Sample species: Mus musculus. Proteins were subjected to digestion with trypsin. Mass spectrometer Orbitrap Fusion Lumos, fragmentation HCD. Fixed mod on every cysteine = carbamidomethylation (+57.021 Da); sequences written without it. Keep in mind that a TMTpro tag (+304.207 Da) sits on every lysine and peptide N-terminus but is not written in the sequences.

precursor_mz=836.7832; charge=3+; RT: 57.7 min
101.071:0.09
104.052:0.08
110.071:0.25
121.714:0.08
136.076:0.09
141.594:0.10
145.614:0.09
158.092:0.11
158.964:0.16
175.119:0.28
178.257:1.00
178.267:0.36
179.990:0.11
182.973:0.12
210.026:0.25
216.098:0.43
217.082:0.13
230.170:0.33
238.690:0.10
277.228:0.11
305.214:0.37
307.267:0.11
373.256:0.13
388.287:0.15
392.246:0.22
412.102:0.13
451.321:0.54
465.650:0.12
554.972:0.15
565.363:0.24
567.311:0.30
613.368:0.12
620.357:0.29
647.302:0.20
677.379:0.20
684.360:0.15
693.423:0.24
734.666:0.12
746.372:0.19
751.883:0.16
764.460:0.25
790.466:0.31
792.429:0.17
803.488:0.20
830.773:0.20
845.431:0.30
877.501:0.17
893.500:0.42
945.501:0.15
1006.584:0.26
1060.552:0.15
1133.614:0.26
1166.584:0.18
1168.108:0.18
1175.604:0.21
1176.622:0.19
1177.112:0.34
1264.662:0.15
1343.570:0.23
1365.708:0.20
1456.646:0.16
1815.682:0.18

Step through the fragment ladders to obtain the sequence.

Precursor at m/z 836.7832 and 3+, hence neutral mass 2507.328 Da.

Reading from the C-terminal end, the y series starts at water plus a proton (19.018):
y1 451.321: +432.303 = K(+304.21)
y2 565.363: +114.042 = N
y3 693.423: +128.060 = Q
y4 764.460: +71.037 = A
y5 893.500: +129.040 = E
y6 1006.584: +113.084 = L/I
Subtracting the last y ion from MH+: 1501.75 = an unread stretch

b series, read from the N-terminus, starting from a proton (1.007):
b1 392.246: +391.239 = S with the terminal +304.21
b3 620.357: +228.111 = a gap that could be D + L/I, or E + V, or M + P
b4 677.379: +57.022 = G
b5 790.466: +113.087 = L/I
b6 877.501: +87.035 = S
b? 1133.614: +256.113 = possibly Q + Q
b? 1264.662: +131.048 = M
b? 1365.708: +101.046 = T

The complement of y 1006.584 lies 137.05 from b 1365.708: H

That gives S<228.111>GLS<256.113>MTHLEAQNK; these steps do not settle the rest. Each L may be isoleucine.

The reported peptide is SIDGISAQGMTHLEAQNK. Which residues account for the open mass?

The gap of 228.111 is ID, calculated 228.111.
The gap of 256.113 is AQG, calculated 256.117.
The peptide's calculated mass is 2507.330 Da.

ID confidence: confident, 99%
Annotated peaks:
y1: 451.32
y5: 893.50
intact tag: 305.21
b5: 790.47
b3: 620.36
y6: 1006.58
b9: 1133.61
y4: 764.46
imm(H): 110.07
y2: 565.36
y3: 693.42
b1: 392.25
b4: 677.38
prec-H2O+++: 830.77
b11: 1365.71
b6: 877.50
b12++: 751.88
b10: 1264.66
imm(Q): 101.07
imm(M): 104.05